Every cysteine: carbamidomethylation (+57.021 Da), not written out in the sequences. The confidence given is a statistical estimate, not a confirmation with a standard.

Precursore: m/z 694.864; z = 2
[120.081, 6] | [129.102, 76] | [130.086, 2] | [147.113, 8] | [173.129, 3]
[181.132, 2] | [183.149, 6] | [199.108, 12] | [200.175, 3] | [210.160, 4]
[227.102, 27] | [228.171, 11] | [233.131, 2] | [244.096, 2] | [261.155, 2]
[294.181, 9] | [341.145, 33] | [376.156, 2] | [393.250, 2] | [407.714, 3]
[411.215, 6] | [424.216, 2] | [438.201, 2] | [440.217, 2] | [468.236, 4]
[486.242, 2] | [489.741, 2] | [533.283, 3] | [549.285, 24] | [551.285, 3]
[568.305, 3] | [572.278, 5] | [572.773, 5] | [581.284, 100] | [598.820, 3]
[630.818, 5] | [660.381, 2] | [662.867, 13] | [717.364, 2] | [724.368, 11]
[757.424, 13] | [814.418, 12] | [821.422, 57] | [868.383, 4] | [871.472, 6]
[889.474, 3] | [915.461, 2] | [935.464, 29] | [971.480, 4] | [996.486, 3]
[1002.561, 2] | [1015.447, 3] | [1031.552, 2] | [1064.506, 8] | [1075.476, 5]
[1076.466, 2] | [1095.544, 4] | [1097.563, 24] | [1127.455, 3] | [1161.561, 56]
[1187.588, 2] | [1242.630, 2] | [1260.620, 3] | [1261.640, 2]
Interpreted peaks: 147.113 y1 +K, 294.181 y2 +F, 393.250 y3 +V, 724.368 y6 +PSM[Oxidation], 821.422 y7 +P, 411.215 y7²⁺, 935.464 y8 +N, 468.236 y8²⁺, 1064.506 y9 +E, 1161.561 y10 +P, 581.284 y10²⁺, 1260.620 y11 +V, 630.818 y11²⁺, 228.171 b2 +KV, 568.305 b5 +PEN, 996.486 b9, 1095.544 b10 +V, 129.102 y1-H2O, 130.086 y1-NH3, 757.424 y7-CH4SO, 871.472 y8-CH4SO, 1097.563 y10-CH4SO, 549.285 y10-CH4SO²⁺, 572.278 y10-H2O²⁺, 572.773 y10-NH3²⁺, 598.820 y11-CH4SO²⁺, 210.160 b2-H2O, 551.285 b5-NH3, 489.741 b9-H2O²⁺, 1031.552 b10-CH4SO, 200.175 a2, 662.867 prec-CH4SO²⁺, 199.108 int. PE-CO, 227.102 int. PE, 341.145 int. PEN, 438.201 int. PENP, 440.217 int. VPEN, 120.081 Imm-F
Sequence: KVPENPPSM[Oxidation]VFK
Probability: 0.99
Molecular formula: C63H101N15O18S
From protein: Transgelin (TAGLN, Q01995)
Taxon: Homo sapiens
Measured neutral mass: 1387.713 Da
Stretches of unproven order: P7-M9

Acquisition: The biological material was derived from Homo sapiens. Ion dissociation was performed by HCD.